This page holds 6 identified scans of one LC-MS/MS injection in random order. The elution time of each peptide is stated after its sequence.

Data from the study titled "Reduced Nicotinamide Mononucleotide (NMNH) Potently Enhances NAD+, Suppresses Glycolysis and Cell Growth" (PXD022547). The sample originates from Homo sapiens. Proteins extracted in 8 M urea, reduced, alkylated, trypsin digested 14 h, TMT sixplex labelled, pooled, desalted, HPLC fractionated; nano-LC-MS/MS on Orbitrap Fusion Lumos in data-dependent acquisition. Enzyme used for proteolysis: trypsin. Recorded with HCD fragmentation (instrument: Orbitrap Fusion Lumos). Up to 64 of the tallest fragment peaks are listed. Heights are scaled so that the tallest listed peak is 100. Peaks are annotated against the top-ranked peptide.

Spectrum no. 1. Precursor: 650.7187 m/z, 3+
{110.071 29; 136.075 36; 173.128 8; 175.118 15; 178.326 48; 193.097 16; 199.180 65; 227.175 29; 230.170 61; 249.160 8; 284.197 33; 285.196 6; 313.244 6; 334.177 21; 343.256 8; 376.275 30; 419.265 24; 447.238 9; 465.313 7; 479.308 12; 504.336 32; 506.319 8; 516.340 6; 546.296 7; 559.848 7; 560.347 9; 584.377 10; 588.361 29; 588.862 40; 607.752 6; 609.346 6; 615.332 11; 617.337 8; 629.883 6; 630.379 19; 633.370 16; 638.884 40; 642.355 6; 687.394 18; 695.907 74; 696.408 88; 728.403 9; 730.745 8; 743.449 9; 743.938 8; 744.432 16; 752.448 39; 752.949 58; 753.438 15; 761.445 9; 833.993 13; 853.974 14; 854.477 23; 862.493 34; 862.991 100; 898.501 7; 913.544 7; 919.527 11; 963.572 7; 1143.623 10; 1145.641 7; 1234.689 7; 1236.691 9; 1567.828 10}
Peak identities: 696.41 y9++ M+1, 695.91 y9++, 199.18 a2, 230.17 whole tag, 752.95 y10++ M+1, 638.88 y8++, 588.86 y7++ M+1, 752.45 y10++, 136.08 immonium Y, 862.49 y12++, 284.20 b3, 504.34 y3, 376.28 y1, 227.18 b2, 588.36 y7++, 854.48 y12-NH3++ M+1, 334.18 internal-LGY, 630.38 y8-NH3++, 687.39 y9-NH3++, 633.37 y4, 853.97 y12-NH3++, 833.99 y11++, 560.35 b5, 761.45 y5, 743.45 y10-H2O++, 743.94 y10-NH3++, 559.85 y6++, 629.88 y8-H2O++
Sequence: ILGYINTGK[TMT6plex]QEGAK[TMT6plex] (confident)
Retention time: 40.3 min

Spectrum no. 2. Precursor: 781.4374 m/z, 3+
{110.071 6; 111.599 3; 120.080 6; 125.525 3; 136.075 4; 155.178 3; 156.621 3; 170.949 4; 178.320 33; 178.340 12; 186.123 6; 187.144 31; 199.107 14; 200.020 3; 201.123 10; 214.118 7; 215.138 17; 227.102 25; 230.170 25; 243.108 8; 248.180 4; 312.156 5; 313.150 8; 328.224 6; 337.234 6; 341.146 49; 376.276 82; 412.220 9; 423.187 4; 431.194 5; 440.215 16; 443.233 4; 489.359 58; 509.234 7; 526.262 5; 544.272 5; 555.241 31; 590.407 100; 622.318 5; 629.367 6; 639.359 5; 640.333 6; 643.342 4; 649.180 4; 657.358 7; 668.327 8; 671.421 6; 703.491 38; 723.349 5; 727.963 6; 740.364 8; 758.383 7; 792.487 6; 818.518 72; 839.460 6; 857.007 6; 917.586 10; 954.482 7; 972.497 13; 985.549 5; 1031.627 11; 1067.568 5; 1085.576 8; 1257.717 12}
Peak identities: 590.41 y3, 376.28 y1, 818.52 y5, 489.36 y2, 341.15 internal-PEN, 703.49 y4, 187.14 a2, 555.24 internal-PENVD, 230.17 whole tag, 227.10 internal-PE, 215.14 b2, 440.22 internal-PENV, 199.11 internal-PE-CO, 972.50 b9, 1257.72 y9, 1031.63 y7, 917.59 y6, 201.12 internal-LS, 1085.58 b10, 668.33 internal-PENVDI, 243.11 internal-NQ, 954.48 b9-H2O, 657.36 b6, 214.12 internal-NV, 186.12 internal-NV-CO, 328.22 b3, 839.46 b8-H2O, 629.37 y9++, 640.33 b6-NH3, 1067.57 b10-H2O
Sequence: TILSNQTVDIPENVDITLK[TMT6plex] (confident)
Retention time: 81.2 min

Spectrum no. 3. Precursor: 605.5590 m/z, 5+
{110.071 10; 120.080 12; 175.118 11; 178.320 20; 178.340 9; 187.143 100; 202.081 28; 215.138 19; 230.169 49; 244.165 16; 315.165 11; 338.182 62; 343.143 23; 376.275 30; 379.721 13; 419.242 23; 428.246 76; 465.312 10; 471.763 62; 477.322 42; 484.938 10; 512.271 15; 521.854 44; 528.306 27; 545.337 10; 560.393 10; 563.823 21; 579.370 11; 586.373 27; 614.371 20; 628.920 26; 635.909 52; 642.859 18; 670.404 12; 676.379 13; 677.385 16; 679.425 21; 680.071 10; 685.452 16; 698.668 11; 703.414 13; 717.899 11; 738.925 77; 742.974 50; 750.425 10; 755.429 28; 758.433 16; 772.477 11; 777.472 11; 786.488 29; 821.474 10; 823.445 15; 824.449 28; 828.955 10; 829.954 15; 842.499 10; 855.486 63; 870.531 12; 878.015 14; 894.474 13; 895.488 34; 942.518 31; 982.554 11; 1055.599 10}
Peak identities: 187.14 a2, 428.25 y6++, 855.49 y6, 471.76 y7++, 742.97 b9++, 230.17 whole tag, 477.32 y2, 942.52 y7, 376.28 y1, 786.49 b10++, 528.31 y8++, 586.37 internal-LDK[TMT6plex], 628.92 b7++, 419.24 y6-H2O++, 563.82 y9++, 215.14 b2, 642.86 y11++, 685.45 b8++, 758.43 y5, 379.72 y5++, 870.53 b12++, 717.90 y13-H2O++, 1055.60 y8, 110.07 immonium H, 484.94 y13+++
Sequence: TILDK[TMT6plex]VK[TMT6plex]LDSPAGTALSPSGHTK[TMT6plex] (confident)
Retention time: 56.5 min

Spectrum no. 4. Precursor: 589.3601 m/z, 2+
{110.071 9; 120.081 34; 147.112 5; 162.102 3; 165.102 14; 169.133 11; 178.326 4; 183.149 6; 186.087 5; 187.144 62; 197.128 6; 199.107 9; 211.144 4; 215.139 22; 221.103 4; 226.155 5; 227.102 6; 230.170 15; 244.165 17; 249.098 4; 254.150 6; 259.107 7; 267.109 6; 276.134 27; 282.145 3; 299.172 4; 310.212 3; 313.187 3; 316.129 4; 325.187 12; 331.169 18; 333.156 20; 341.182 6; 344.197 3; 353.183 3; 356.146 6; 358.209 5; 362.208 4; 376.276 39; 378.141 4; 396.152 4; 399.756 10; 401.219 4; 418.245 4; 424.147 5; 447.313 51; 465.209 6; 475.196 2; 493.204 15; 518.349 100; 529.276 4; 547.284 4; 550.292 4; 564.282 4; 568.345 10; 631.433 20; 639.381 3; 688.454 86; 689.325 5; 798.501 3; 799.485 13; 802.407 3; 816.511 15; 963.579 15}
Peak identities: 518.35 y3, 688.45 y5, 187.14 a2, 447.31 y2, 376.28 y1, 120.08 immonium F, 276.13 internal-FQ, 215.14 b2, 631.43 y4, 333.16 internal-FQG, 816.51 y6, 230.17 whole tag, 963.58 y7, 799.49 y6-NH3, 197.13 b2-H2O, 186.09 internal-QG, 529.28 b5-H2O, 299.17 internal-QGI, 362.21 b3, 547.28 b5, 313.19 internal-GIAA, 344.20 b3-H2O
Sequence: TIFQGIAAK[TMT6plex] (confident)
Retention time: 47.6 min

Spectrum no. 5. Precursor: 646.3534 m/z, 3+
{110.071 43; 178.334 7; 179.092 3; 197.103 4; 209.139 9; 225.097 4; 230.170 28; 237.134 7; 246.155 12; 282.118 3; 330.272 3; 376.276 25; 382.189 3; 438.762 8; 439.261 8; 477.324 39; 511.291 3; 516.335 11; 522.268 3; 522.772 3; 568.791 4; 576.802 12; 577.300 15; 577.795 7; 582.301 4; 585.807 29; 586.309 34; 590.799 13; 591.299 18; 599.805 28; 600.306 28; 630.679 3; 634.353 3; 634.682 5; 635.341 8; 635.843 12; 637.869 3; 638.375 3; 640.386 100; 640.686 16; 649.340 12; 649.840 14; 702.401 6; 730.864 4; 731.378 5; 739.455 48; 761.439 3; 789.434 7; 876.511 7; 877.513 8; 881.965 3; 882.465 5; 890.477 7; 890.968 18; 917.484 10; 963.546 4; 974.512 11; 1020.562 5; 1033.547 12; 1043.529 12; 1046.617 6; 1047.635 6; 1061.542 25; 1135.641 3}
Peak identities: 640.39 y3, 739.46 y4, 110.07 immonium H, 477.32 y2, 230.17 whole tag, 600.31 b10++ M+1, 599.81 b10++, 1061.54 b9, 376.28 y1, 591.30 b10-H2O++ M+1, 649.84 b11++ M+1, 590.80 b10-H2O++, 1043.53 b9-H2O, 1033.55 a9, 649.34 b11++, 974.51 b8, 516.34 b3, 917.48 b7, 209.14 internal-HV-CO, 439.26 y5++ M+1, 438.76 y5++, 789.43 b6, 237.13 internal-HV, 876.51 y5, 702.40 b5, 1020.56 y7, 225.10 internal-SH, 963.55 y6, 730.86 b12++, 197.10 internal-SH-CO, 522.77 b9-H2O++ M+1, 522.27 b9-H2O++, 761.44 a6, 282.12 internal-GSH
Sequence: SAK[TMT6plex]EGSQGSHVYTK[TMT6plex] (confident)
Retention time: 20.7 min

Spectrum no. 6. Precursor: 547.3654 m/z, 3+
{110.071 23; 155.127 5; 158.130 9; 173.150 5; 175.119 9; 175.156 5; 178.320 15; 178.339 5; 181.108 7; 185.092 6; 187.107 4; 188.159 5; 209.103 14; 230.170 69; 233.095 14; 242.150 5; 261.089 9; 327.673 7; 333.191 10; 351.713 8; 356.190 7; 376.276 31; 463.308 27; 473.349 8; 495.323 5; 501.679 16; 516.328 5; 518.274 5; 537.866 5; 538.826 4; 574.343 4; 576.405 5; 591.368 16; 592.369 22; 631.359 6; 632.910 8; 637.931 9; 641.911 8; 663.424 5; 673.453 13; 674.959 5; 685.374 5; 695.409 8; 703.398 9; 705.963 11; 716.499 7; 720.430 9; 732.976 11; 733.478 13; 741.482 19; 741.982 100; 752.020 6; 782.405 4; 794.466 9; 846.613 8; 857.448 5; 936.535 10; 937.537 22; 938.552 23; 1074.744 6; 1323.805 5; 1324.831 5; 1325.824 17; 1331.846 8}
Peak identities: 230.17 whole tag, 376.28 y1, 110.07 immonium H, 501.68 y7+++, 209.10 b2, 794.47 b5, 632.91 b7++, 695.41 b4, 846.61 y3, 473.35 y4++, 181.11 a2, 716.50 y6++, 752.02 y7++, 1074.74 y5, 537.87 y5++
Sequence: HAK[TMT6plex]EVLK[TMT6plex]K[TMT6plex] (confident)
Retention time: 24.8 min